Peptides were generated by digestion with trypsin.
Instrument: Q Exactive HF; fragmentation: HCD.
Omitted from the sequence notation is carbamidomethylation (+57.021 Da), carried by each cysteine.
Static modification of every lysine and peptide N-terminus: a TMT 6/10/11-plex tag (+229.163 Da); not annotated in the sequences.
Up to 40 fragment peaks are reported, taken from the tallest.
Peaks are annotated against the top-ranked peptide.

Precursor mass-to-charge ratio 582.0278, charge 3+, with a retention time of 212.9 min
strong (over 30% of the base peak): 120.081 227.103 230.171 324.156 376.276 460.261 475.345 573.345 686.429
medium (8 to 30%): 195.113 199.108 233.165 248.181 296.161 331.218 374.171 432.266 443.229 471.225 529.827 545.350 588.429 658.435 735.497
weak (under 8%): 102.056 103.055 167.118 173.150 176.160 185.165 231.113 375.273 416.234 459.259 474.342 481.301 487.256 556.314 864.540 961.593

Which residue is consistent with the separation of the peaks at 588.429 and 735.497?
Gap: 147.068 | Match: phenylalanine (F) | Residue mass: 147.068

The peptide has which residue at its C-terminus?
Lysine (K).

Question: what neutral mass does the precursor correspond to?
Subtract 1.00728 from the m/z and multiply the result by 3: 1743.062 Da.

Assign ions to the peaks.
immonium E 102.06 | immonium F 120.08 | internal-PP-CO 167.12 | internal-PP 195.11 | internal-PE-CO 199.11 | internal-PE 227.10 | intact tag 230.17 | internal-PPE 324.16 | b(1) 331.22 | internal-PEF 374.17 | y(1) 376.28 | a(2) 432.27 | b(2) 460.26 | internal-PPEF 471.23 | y(2) 475.35 | y(6)++ 481.30 | internal-PEFL 487.26 | y(7)++ 529.83 | a(3) 545.35 | b(3) 573.35 | y(3) 588.43 | a(4) 658.44 | b(4) 686.43 | y(4) 735.50 | y(5) 864.54 | y(6) 961.59

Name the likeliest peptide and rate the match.
TELIPPEFLVK
Posterior probability: 0.99
Other possibilities: none found

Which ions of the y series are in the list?
y1, y2, y3, y4, y5, y6 and y7.

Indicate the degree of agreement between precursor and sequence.
Error in ppm: +1.6 (calculated m/z 582.0269).

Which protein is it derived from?
Clathrin heavy chain linker core motif domain-containing protein (EHUX00137_LOCUS25316, A0A7S3SR03), residues 676 to 686 (shared; other genes: 2).

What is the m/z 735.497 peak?
Identity of m/z 735.497: y(4) - the last 4 residues (FLVK), charge 1+.